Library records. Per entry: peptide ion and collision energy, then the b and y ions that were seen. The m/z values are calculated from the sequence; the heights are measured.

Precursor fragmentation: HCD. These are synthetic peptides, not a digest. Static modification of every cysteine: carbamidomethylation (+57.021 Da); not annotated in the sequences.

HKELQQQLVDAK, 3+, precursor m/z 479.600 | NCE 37
147.113(0.40) [y1+] 198.106(0.01) [b3++] 216.626(0.01) [y4++] 218.150(1.00) [y2+]
254.648(0.04) [b4++] 266.161(0.17) [b2+] 273.168(0.01) [y5++] 318.677(0.12) [b5++]
333.177(0.43) [y3+] 382.706(0.19) [b6++] 395.204(0.15) [b3+] 432.245(0.31) [y4+]
446.735(0.05) [b7++] 503.277(0.02) [b8++] 508.288(0.09) [b4+] 545.329(0.30) [y5+]
610.325(0.02) [b10++] 636.346(0.14) [b5+] 673.388(0.07) [y6+] 764.405(0.06) [b6+]
801.446(0.03) [y7+] 892.464(0.02) [b7+] 1005.548(0.01) [b8+]

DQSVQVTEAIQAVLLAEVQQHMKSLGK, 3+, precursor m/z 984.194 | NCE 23
147.113(0.04) [y1+] 244.093(0.51) [b2+] 331.125(0.32) [b3+] 430.193(0.19) [b4+]
558.252(0.21) [b5+] 657.320(0.26) [b6+] 678.359(0.08) [y12++] 758.368(0.06) [b7+]
997.067(0.15) [y18++] 1032.585(0.24) [y19++] 1097.107(0.19) [y20++] 1147.630(0.98) [y21++]
1197.165(0.60) [y22++] 1261.194(1.00) [y23++] 1310.728(0.16) [y24++] 1354.244(0.25) [y25++]
1355.710(0.12) [y12+]

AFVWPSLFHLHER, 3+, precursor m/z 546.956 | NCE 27
175.119(0.02) [y1+] 219.113(0.25) [b2+] 304.162(0.01) [y2+] 318.181(0.09) [b3+]
346.185(0.01) [y5++] 419.720(0.01) [y6++] 441.220(0.05) [y3+] 476.262(0.03) [y7++]
504.261(0.03) [b4+] 519.778(0.06) [y8++] 554.305(0.03) [y4+] 568.304(1.00) [y9++]
661.344(0.50) [y10++] 691.363(0.05) [y5+] 710.878(0.18) [y11++] 784.412(0.01) [y12++]
838.432(0.03) [y6+] 951.516(0.01) [y7+] 1038.548(0.02) [y8+] 1135.601(0.08) [y9+]

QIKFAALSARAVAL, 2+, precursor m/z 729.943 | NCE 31
132.102(0.20) [y1+] 203.139(0.10) [y2+] 242.150(0.28) [b2+] 370.245(0.06) [b3+]
517.313(0.14) [b4+] 529.346(0.07) [y5+] 543.825(0.06) [b10++] 588.350(0.10) [b5+]
600.383(0.12) [y6+] 609.372(0.55) [y12++] 628.877(0.12) [b12++] 664.396(0.13) [b13++]
665.914(0.03) [y13++] 687.415(0.48) [y7+] 800.499(0.46) [y8+] 871.536(0.67) [y9+]
942.573(0.96) [y10+] 1089.641(1.00) [y11+] 1217.736(0.58) [y12+]

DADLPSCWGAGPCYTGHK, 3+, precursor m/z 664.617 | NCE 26
147.113(0.01) [y1+] 187.071(0.11) [b2+] 284.172(0.01) [y2+] 302.098(0.43) [b3+]
341.193(0.01) [y3+] 415.182(0.05) [b4+] 431.697(0.01) [y7++] 442.241(0.01) [y4+]
460.208(0.02) [y8++] 524.237(0.01) [y10++] 605.304(0.01) [y5+] 617.277(0.01) [y11++]
697.292(0.04) [y12++] 740.808(0.05) [y13++] 765.335(0.01) [y6+] 789.335(1.00) [y14++]
845.877(0.10) [y15++] 862.388(0.04) [y7+] 903.390(0.11) [y16++] 919.409(0.07) [y8+]
990.446(0.02) [y9+] 1047.468(0.06) [y10+] 1233.547(0.03) [y11+] 1480.610(0.01) [y13+]